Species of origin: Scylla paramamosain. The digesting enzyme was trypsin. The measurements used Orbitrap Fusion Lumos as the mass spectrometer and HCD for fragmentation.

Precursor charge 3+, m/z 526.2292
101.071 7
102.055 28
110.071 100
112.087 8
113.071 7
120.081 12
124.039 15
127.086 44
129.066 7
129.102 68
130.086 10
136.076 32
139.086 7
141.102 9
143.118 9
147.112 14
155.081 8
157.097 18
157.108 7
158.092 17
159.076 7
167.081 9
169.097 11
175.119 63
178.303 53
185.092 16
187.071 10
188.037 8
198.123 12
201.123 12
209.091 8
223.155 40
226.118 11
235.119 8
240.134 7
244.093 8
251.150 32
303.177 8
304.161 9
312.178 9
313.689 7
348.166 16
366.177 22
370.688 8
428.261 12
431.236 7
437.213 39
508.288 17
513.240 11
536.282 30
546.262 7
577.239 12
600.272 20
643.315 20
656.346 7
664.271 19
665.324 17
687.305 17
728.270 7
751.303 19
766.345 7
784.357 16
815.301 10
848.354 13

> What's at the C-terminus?
That is arginine (R).

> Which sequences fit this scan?
HIDAVEPSSGM(+15.99)M(+15.99)DR
Match confidence: very strong, 99%

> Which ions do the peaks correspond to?
175.12: y1
728.27: y6
815.30: y7
251.15: b2
366.18: b3
437.21: b4
536.28: b5
665.32: b6
157.11: y1-H2O
158.09: y1-NH3
577.24: y5-CH4SO
664.27: y6-CH4SO
751.30: y7-CH4SO
848.35: y8-CH4SO
348.17: b3-H2O
223.16: a2
508.29: a5
102.06: immonium E
110.07: immonium H
112.09: immonium R-NH3

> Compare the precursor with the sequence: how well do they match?
By calculation the m/z is 526.2292, which means an error of 0.0 ppm.

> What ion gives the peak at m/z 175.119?
That peak, m/z 175.119, is y1: the last residue (R), charge 1+.